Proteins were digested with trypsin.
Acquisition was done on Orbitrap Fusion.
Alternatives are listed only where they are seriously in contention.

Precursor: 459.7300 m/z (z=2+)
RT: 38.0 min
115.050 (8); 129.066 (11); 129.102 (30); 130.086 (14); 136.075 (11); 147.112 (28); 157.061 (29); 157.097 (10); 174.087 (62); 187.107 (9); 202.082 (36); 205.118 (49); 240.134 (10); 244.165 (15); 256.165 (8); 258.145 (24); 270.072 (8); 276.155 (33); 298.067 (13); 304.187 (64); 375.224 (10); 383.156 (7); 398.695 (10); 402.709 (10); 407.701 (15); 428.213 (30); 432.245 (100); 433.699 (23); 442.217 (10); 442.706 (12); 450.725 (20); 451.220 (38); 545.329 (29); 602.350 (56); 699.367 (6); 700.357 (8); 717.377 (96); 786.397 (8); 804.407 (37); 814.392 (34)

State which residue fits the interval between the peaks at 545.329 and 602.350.
Spacing 57.021 -> glycine (G), residue mass 57.021.

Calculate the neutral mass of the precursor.
Neutral mass = 2 × (m/z − 1.00728) = 917.445 Da.

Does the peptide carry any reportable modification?
Modified: yes (deamidation on N3).

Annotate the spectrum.
y1-H2O 129.102 | y1-NH3 130.086 | y1 147.112 | int(GV) 157.097 | a2 174.087 | b2 202.082 | y2-H2O 258.145 | y2 276.155 | y3 375.224 | y8^2+ 402.709 | y4 432.245 | precursor-H2O^2+ 450.725 | precursor-NH3^2+ 451.220 | y5 545.329 | y6 602.350 | y7-H2O 699.367 | y7-NH3 700.357 | y7 717.377 | y8-H2O 786.397 | y8 804.407

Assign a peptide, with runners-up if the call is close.
#1 NSN[Deamidated]GIGVEK [99%]